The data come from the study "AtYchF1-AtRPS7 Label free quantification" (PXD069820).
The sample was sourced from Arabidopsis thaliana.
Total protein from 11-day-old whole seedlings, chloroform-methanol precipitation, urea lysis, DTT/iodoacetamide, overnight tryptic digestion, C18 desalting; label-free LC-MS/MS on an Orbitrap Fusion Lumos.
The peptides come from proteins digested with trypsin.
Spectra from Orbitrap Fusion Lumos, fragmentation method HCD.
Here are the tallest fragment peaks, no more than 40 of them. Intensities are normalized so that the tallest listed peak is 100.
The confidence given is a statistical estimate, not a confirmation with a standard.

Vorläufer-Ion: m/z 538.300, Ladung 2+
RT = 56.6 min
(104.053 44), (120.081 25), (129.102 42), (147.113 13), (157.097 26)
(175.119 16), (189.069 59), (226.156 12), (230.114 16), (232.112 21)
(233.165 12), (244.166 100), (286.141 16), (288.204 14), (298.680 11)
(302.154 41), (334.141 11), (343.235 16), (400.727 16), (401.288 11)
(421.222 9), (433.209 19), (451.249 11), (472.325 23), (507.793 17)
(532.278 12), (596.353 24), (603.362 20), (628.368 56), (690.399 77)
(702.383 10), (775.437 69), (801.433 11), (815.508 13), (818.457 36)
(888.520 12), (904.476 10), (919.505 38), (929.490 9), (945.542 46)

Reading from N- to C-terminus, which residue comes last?
That is arginine (R).

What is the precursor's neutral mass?
1074.585 Da. Working: subtract the proton mass 1.00728 from the m/z, then multiply by 2.

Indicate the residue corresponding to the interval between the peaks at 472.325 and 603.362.
Observed difference: 131.037. Matching residue: methionine (M). Residue mass: 131.040.

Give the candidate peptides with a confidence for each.
(+43.01)-LTQSMAIIR
ID confidence: high

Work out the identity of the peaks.
175.119 (y1+), 288.204 (y2+), 401.288 (y3+), 472.325 (y4+), 603.362 (y5+), 690.399 (y6+), 818.457 (y7+), 919.505 (y8+), 157.097 (b1+), 801.433 (y7-NH3+), 400.727 (y7-H2O++), 451.249 (y8-H2O++), 129.102 (a1+), 104.053 (imm. M)

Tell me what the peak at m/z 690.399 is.
m/z 690.399 is identified as y6+, representing the last 6 residues (SMAIIR), charge 1+.

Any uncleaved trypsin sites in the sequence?
None.